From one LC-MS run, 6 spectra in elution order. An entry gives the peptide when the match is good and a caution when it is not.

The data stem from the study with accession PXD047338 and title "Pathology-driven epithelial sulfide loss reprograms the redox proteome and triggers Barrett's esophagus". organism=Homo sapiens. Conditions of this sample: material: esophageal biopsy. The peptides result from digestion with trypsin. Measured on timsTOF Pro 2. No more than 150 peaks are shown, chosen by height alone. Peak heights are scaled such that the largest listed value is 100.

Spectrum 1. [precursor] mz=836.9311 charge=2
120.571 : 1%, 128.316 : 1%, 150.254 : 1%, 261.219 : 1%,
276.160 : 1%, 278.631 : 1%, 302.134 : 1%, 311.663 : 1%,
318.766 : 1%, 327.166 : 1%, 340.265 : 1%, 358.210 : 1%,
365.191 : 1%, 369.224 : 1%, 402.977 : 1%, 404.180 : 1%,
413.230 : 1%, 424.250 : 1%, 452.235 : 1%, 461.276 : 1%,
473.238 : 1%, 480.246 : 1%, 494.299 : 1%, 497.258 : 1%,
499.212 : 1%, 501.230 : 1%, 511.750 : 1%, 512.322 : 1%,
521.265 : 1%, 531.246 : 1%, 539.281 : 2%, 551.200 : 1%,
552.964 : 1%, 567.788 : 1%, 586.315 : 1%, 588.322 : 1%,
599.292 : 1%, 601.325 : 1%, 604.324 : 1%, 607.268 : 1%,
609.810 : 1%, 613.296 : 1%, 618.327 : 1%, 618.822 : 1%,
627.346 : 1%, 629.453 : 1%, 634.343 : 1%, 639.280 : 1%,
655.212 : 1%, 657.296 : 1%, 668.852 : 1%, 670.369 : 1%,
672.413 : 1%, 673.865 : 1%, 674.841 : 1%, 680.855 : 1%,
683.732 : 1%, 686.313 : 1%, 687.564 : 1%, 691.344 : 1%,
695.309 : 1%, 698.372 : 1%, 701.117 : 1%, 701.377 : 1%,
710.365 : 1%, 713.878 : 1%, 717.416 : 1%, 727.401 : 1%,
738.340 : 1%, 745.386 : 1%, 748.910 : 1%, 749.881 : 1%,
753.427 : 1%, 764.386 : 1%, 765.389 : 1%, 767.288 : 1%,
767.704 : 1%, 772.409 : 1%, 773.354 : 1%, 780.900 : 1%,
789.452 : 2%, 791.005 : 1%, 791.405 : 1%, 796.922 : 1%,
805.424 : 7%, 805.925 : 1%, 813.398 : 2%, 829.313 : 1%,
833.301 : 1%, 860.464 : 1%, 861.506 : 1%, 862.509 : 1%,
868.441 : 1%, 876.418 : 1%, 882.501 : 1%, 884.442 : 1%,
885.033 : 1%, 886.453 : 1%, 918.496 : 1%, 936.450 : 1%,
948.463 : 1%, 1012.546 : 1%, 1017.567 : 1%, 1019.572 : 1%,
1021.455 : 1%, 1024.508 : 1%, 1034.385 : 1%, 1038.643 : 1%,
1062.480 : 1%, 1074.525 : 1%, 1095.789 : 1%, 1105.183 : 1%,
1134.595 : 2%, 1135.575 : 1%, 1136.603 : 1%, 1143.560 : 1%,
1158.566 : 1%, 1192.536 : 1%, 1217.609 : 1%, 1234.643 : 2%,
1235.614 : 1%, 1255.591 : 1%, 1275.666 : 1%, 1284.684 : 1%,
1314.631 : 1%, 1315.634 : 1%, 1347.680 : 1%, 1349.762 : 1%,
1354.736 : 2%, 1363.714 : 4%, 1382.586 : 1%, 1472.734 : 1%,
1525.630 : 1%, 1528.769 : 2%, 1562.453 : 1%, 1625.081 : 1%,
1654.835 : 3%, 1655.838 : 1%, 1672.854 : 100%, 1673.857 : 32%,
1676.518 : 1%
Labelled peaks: 494.30 b4-H2O | 512.32 b4 | 521.27 y4-H2O | 539.28 y4 | 567.79 b10++ | 609.81 b11-NH3++ | 618.33 b11++ | 698.37 b6 | 749.88 y13-H2O++ | 772.41 y6-NH3 | 813.40 b7 | 860.46 y7 | 884.44 b8 | 1134.60 b10 | 1143.56 y10-H2O | 1217.61 b11-H2O | 1235.61 b11 | 1363.71 b12
Shortlist: {"RLLEGEDAHLTQYK": "about even"}

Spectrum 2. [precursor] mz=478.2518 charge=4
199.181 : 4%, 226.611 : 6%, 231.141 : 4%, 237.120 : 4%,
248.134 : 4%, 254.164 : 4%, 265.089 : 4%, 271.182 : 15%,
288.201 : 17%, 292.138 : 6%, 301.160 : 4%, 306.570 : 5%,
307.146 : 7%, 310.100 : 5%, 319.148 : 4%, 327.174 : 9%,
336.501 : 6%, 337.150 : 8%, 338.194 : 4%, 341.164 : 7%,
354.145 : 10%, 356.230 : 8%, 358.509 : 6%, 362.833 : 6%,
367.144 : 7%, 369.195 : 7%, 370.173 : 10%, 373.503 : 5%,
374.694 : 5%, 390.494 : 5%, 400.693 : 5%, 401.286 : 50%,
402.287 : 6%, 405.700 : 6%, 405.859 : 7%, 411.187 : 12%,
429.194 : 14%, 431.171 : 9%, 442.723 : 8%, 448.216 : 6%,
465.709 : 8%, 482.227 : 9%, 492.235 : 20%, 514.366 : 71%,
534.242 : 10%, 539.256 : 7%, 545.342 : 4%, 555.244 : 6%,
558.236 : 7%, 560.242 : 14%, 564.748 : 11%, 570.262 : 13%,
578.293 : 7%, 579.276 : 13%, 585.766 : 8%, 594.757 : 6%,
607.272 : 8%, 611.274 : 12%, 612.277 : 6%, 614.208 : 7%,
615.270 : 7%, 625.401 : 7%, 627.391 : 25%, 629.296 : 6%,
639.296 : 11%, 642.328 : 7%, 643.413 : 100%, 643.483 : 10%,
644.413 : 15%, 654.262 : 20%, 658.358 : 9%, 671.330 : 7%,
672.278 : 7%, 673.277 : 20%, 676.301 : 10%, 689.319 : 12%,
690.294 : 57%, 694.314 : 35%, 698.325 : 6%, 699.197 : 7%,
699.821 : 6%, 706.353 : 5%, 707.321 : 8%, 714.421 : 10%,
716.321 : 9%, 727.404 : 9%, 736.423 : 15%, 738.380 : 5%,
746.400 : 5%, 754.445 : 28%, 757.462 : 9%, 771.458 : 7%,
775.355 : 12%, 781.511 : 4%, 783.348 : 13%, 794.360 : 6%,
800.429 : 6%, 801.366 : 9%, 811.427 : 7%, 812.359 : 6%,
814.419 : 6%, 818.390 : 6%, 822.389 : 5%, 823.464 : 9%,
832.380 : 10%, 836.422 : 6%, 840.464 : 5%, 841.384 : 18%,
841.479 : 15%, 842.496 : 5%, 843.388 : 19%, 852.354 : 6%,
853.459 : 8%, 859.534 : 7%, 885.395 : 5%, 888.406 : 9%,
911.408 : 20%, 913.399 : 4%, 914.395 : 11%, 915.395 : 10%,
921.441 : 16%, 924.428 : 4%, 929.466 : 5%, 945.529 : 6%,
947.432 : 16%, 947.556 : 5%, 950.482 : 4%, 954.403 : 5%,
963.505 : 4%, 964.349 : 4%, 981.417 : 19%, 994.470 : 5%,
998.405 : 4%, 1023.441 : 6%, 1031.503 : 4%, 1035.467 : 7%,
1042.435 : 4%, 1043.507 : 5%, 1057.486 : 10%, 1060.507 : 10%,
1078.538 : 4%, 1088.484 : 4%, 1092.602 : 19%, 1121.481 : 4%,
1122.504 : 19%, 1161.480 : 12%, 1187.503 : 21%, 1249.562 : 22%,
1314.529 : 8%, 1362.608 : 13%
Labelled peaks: 288.20 y2 | 319.15 b3-H2O | 400.69 b7-H2O++ | 401.29 y3 | 402.29 y3 isotope | 514.37 y4 | 558.24 b5-NH3 | 570.26 b10++ | 625.40 y5-H2O | 643.41 y5 | 644.41 y5 isotope | 672.28 b6-H2O | 673.28 b6-NH3 | 690.29 b6 | 754.45 y6-NH3 | 771.46 y6 | 801.37 b7-NH3 | 818.39 b7 | 841.48 y7-NH3 | 945.53 y8 | 947.43 b8-H2O | 1035.47 b9-NH3 | 1092.60 y9 | 1122.50 b10-NH3 | 1249.56 b11-H2O
Shortlist: {"QAHHTDKFSSQELILR": "almost certain"}

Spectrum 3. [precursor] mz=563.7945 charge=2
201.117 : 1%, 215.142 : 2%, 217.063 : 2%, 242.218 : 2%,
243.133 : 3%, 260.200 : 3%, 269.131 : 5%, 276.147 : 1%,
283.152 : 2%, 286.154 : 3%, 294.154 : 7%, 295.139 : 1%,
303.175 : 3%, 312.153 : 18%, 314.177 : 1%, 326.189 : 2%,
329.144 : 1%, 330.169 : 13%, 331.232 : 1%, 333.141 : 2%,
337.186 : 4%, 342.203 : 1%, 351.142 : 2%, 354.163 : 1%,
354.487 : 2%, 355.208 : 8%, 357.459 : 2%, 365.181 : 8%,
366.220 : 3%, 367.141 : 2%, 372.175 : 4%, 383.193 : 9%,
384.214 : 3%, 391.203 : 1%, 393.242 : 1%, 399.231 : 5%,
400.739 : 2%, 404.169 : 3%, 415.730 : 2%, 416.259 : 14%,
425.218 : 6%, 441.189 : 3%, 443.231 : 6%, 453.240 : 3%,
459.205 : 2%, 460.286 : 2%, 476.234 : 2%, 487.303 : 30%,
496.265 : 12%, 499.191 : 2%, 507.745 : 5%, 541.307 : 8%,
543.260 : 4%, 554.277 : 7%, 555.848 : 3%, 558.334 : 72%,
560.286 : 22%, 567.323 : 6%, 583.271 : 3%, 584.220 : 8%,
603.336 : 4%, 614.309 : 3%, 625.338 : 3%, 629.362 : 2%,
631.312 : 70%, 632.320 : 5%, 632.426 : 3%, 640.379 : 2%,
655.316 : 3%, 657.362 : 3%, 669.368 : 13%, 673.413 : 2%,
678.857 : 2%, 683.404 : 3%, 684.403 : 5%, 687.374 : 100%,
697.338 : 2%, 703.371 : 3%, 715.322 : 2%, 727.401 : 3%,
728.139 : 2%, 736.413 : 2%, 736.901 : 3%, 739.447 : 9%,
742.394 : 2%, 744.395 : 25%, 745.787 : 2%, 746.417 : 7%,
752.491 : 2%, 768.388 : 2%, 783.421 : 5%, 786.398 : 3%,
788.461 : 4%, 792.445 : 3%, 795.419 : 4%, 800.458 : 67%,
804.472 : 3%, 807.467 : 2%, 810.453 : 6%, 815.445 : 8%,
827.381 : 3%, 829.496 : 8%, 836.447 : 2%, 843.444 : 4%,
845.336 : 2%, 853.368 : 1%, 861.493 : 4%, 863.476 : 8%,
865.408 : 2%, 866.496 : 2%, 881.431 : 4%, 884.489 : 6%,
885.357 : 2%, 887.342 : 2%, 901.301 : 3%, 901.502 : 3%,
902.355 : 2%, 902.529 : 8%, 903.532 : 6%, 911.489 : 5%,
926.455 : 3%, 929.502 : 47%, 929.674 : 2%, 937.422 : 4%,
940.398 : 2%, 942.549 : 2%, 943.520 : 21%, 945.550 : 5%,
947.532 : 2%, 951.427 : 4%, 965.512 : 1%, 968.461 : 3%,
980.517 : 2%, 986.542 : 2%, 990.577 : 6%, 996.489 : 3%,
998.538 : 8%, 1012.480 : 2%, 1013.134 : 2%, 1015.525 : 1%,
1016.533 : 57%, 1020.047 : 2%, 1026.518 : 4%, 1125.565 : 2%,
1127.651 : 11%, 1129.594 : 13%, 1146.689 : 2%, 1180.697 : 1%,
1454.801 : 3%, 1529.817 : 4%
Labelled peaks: 286.15 y2-NH3 | 303.18 y2 | 312.15 b3 | 365.18 b4-H2O | 383.19 b4 | 443.23 y8-NH3++ | 543.26 y4-NH3 | 560.29 y4 | 567.32 b6 | 631.31 y5 | 632.32 y5 isotope | 744.40 y6 | 815.45 y7 | 998.54 y9-NH3
Shortlist: {"(-17.03)-QLSALAEQQR": "almost certain"}

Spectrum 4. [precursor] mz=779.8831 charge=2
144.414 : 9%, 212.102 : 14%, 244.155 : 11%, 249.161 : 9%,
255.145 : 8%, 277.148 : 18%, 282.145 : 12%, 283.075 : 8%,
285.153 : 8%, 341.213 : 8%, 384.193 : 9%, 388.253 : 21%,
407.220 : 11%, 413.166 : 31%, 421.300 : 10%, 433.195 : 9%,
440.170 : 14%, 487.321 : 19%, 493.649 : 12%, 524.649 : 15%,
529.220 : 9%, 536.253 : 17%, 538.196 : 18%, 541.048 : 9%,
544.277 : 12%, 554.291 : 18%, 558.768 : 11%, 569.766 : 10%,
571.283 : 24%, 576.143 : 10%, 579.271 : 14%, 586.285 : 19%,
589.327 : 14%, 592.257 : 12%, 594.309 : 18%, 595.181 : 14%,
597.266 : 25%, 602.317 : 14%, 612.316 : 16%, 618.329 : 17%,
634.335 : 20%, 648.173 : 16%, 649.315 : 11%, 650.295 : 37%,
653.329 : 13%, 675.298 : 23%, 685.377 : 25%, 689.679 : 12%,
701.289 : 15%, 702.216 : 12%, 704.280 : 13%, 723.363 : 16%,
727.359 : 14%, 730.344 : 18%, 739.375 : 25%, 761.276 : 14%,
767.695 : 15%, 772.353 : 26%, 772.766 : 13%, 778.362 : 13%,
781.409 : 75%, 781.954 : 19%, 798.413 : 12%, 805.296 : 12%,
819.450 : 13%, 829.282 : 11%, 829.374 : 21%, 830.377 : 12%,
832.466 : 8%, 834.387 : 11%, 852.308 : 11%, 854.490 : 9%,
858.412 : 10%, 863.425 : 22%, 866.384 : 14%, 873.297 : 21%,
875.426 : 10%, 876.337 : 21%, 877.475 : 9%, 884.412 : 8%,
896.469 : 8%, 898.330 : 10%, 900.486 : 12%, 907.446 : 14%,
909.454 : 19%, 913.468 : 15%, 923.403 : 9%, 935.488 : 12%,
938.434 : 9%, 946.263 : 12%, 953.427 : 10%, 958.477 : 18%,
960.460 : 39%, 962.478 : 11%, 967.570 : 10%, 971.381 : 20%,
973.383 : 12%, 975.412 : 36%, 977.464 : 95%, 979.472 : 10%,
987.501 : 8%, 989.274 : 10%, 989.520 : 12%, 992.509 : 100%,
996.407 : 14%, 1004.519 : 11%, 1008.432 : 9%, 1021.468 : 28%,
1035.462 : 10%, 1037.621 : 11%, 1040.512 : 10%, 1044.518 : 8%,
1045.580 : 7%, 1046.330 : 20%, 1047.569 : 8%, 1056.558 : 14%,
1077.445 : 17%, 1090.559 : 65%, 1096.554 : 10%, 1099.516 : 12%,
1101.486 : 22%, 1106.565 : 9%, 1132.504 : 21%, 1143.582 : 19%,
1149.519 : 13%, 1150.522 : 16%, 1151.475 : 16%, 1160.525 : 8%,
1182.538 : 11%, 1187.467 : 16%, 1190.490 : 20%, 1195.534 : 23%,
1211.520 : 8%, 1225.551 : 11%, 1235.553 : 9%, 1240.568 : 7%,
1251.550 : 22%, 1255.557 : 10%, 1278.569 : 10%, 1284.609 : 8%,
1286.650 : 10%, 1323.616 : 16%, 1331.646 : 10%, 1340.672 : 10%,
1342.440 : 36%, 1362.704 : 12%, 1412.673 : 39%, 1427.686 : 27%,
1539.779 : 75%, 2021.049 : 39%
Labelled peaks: 388.25 y3 | 487.32 y4 | 863.43 y7 | 913.47 y8-CH4SO | 977.46 y8 | 1008.43 b9-CH4SO | 1090.56 y9 | 1323.62 y11-NH3
Shortlist: {"FASYINNDM(+15.99)VLQK": "almost certain"}

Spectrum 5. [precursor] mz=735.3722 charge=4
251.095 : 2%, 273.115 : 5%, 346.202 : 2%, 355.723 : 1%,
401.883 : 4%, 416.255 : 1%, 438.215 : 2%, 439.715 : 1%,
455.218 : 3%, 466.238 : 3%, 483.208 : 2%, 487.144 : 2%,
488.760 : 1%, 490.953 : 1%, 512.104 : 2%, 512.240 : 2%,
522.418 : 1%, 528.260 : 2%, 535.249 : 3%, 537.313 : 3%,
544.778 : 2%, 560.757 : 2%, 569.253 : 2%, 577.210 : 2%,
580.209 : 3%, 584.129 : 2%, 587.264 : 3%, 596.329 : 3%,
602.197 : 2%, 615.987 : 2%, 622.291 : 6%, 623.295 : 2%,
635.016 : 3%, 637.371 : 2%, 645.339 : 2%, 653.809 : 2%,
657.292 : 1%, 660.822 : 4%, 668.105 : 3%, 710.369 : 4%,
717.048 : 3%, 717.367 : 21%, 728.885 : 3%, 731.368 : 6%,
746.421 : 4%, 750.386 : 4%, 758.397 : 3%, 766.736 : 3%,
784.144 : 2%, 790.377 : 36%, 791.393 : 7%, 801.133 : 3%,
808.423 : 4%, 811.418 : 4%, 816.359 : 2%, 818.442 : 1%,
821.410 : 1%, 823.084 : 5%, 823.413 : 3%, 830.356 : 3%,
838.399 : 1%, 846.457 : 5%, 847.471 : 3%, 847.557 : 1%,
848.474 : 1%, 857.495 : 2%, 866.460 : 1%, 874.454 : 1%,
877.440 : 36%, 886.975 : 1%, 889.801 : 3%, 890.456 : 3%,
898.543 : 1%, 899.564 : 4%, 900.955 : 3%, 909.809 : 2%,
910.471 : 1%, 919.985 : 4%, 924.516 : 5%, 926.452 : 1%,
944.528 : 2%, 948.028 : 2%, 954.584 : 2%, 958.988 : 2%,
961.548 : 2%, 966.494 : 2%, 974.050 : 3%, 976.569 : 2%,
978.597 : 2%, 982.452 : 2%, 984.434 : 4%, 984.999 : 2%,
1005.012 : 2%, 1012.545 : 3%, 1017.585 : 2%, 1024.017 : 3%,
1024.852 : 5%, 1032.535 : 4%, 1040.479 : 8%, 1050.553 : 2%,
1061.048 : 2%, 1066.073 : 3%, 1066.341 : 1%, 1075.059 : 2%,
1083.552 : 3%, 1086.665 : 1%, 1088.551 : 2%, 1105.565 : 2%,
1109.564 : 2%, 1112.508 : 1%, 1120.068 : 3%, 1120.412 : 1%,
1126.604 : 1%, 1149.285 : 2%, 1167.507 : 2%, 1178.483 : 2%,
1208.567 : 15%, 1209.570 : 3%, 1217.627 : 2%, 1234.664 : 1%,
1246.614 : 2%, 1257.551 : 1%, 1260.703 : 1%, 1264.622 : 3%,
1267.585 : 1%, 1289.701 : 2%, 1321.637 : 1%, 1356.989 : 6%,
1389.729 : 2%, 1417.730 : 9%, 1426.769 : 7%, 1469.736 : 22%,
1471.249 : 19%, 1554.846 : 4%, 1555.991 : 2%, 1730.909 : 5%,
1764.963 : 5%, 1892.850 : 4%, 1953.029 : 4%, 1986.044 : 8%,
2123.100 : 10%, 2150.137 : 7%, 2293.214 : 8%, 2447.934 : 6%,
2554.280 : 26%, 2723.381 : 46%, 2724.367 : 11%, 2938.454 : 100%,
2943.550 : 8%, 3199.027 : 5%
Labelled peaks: 273.12 b3 | 455.22 b5-H2O | 512.24 b6-H2O | 622.29 y5 | 623.30 y5 isotope | 717.05 b21+++ | 790.38 y7 | 1024.02 y19-H2O++ | 1040.48 y9 | 1075.06 b21++ | 1083.55 y20++ | 1208.57 y11 | 1209.57 y11 isotope | 1321.64 b13 | 1417.73 y27-NH3++ | 1469.74 prec++ | 1730.91 b17 | 2723.38 y26 | 2724.37 y26 isotope | 2938.45 prec
Shortlist: {"SQGLSGDKTSGFRPIAKPAYSPASWSSR": "highly likely"}

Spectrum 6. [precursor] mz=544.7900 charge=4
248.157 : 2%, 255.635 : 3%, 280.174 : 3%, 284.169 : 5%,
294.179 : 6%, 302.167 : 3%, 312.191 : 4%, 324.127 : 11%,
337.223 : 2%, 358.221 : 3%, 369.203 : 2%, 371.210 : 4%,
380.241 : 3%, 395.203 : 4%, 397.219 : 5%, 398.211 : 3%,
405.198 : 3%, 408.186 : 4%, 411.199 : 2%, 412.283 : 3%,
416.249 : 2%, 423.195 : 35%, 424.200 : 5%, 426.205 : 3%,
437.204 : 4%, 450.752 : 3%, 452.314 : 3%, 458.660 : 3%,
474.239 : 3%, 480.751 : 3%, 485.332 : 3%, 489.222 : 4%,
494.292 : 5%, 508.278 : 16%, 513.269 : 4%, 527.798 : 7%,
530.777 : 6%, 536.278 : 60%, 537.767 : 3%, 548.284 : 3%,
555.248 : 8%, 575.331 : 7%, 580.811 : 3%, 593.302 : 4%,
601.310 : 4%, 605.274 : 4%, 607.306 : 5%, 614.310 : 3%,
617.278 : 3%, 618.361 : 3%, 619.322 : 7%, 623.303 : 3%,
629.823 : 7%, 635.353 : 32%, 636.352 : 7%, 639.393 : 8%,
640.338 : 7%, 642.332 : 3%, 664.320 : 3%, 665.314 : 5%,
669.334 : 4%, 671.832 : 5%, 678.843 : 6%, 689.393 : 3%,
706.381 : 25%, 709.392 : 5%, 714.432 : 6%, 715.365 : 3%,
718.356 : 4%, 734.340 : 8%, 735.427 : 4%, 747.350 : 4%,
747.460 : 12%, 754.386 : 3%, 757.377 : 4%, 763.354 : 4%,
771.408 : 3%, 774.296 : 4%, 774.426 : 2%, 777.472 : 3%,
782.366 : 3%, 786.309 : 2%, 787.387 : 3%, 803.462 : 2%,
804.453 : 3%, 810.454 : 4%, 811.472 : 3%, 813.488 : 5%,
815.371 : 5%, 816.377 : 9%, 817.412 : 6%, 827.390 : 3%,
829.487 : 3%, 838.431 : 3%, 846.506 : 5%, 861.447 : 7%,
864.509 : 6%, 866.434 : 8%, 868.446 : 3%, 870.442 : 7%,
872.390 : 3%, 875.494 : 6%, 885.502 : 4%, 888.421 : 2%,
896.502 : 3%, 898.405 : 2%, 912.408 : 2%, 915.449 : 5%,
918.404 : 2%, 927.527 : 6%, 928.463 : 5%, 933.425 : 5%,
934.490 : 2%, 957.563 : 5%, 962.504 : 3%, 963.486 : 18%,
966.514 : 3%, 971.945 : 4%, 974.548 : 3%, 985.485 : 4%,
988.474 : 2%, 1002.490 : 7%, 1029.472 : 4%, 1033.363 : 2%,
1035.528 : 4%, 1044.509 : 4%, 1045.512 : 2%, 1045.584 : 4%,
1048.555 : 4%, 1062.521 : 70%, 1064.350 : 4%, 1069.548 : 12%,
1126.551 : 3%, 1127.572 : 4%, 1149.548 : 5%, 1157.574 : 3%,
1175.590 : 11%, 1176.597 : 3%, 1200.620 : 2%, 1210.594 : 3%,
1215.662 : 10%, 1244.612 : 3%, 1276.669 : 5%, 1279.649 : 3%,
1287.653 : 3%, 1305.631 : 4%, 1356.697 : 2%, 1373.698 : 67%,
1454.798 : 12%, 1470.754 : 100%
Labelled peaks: 248.16 y2 | 294.18 int. PTL-H2O | 312.19 int. PTL | 324.13 b3 | 395.20 a4 | 423.20 b4 | 424.20 b4 isotope | 426.21 int. PGRD | 450.75 b9++ | 474.24 y8-H2O++ | 508.28 y4 | 536.28 b5 | 555.25 int. PGRDE | 629.82 y11-H2O++ | 635.35 b6 | 636.35 b6 isotope | 678.84 y12-NH3++ | 706.38 b7 | 734.34 y6-H2O | 771.41 y14++ | 1044.51 y9-H2O | 1045.51 y9-H2O isotope | 1062.52 y9 | 1157.57 y10-H2O | 1175.59 y10 | 1176.60 y10 isotope | 1276.67 y11 | 1356.70 y12-NH3 | 1373.70 y12 | 1470.75 y13
Shortlist: {"HADVIVAPPTLPGRDEPYTK": "almost certain"}